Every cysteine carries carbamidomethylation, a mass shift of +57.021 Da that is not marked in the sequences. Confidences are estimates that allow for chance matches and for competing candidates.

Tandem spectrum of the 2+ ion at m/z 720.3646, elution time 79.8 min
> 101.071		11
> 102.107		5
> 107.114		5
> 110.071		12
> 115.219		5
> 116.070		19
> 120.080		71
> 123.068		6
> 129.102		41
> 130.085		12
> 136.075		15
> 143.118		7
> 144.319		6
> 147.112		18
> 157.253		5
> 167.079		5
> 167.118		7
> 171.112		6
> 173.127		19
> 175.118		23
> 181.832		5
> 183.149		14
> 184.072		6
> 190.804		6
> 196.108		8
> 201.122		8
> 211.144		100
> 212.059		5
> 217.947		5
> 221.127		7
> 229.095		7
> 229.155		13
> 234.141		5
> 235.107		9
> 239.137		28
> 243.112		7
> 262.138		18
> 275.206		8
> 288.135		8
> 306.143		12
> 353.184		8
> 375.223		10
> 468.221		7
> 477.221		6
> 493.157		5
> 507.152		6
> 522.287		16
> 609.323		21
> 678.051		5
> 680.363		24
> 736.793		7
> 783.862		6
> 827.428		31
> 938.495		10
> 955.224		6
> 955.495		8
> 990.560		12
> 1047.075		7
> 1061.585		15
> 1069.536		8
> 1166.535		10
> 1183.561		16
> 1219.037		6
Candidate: [+42.0106]-TLNNQFASFIDK, 0.99
PTMs: acetylation on the N-terminus
Calculated mass: 1438.7092 Da
Bonds covered: 10 of 11
Source protein: Keratin, type II cytoskeletal 78 (KRT78, Q8N1N4)
Order not shown by the fragments: T1-L2
Labelled peaks: 101.071 (Imm-Q), 116.070 (a1), 120.080 (Imm-F), 129.102 (y1-18), 130.085 (y1-17), 147.112 (y1), 229.155 (a2), 235.107 (internal SF), 239.137 (b2-18), 262.138 (y2), 288.135 (internal FAS-18), 306.143 (internal FAS), 353.184 (b3-18), 375.223 (y3), 522.287 (y4), 609.323 (y5), 680.363 (y6), 827.428 (y7), 955.495 (y8), 1069.536 (y9), 1166.535 (y10-17), 1183.561 (y10)

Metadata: Sample: Homo sapiens. Protease for the digest: trypsin. Ion dissociation was performed by HCD.